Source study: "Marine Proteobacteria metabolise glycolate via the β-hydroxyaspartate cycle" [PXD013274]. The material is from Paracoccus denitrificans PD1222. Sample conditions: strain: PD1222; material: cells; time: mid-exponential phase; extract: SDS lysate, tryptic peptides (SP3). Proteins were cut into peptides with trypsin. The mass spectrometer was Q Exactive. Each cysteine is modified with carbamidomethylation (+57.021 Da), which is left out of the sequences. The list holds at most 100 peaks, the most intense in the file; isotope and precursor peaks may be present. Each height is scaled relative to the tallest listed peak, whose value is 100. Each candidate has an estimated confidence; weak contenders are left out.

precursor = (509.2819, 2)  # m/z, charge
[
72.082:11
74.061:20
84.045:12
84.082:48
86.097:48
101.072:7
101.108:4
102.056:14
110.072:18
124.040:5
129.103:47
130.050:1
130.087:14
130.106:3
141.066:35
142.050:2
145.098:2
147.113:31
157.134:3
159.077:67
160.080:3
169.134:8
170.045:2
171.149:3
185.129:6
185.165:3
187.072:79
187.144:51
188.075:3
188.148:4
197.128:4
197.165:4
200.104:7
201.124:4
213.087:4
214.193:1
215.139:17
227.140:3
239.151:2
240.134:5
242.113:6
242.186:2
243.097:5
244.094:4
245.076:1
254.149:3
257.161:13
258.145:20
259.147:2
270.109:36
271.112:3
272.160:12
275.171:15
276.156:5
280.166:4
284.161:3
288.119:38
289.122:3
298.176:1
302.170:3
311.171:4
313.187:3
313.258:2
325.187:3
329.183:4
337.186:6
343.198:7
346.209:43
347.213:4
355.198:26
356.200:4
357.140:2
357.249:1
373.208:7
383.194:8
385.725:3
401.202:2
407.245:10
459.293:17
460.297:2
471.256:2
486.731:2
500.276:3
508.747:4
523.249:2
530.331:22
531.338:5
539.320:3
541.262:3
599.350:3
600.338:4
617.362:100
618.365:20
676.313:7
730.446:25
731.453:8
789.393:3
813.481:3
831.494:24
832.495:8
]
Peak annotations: 147.113 y1 +K, 275.171 y2 +Q, 346.209 y3 +A, 459.293 y4 +I, 530.331 y5 +A, 617.362 y6 +S, 730.446 y7 +L, 831.494 y8 +T, 187.072 b2 +GE, 288.119 b3 +T, 401.202 b4 +L, 129.103 y1-H2O, 130.087 y1-NH3, 257.161 y2-H2O, 258.145 y2-NH3, 329.183 y3-NH3, 599.350 y6-H2O, 600.338 y6-NH3, 813.481 y8-H2O, 407.245 y8-H2O++, 270.109 b3-H2O, 383.194 b4-H2O, 541.262 b6-H2O, 159.077 a2, 373.208 a4, 500.276 parent-H2O++, 157.134 int(AI-CO), 185.129 int(AI), 187.144 int(TL-CO), 197.128 int(TL-H2O), 200.104 int(AQ), 201.124 int(LS), 215.139 int(TL), 254.149 int(LSA-H2O), 272.160 int(LSA), 284.161 int(TLS-H2O), 302.170 int(TLS), 313.187 int(IAQ), 343.198 int(SAIA), 74.061 immonium T, 84.045 immonium E-H2O, 84.082 immonium K-NH3, 86.097 immonium L/I, 101.072 immonium Q, 101.108 immonium K, 102.056 immonium E, 130.106 y1-H2O M+1, 160.080 a2 M+1, 188.075 b2 M+1, 188.148 int(TL-CO) M+1, 259.147 y2-NH3 M+1, 271.112 b3-H2O M+1, 289.122 b3 M+1, 347.213 y3 M+1, 460.297 y4 M+1, 531.338 y5 M+1, 618.365 y6 M+1, 731.453 y7 M+1, 832.495 y8 M+1
Proposed sequence: GETLSAIAQK [99%]
PTMs: none
Formula: C43H76N12O16
Calculated monoisotopic mass: 1016.5502 Da
Mass error: -1.0 ppm
Share of listed intensity explained: 83%
Bonds covered: 8 of 9
Neutral mass: 1016.549 Da
Residues whose order the peaks leave open: G1-E2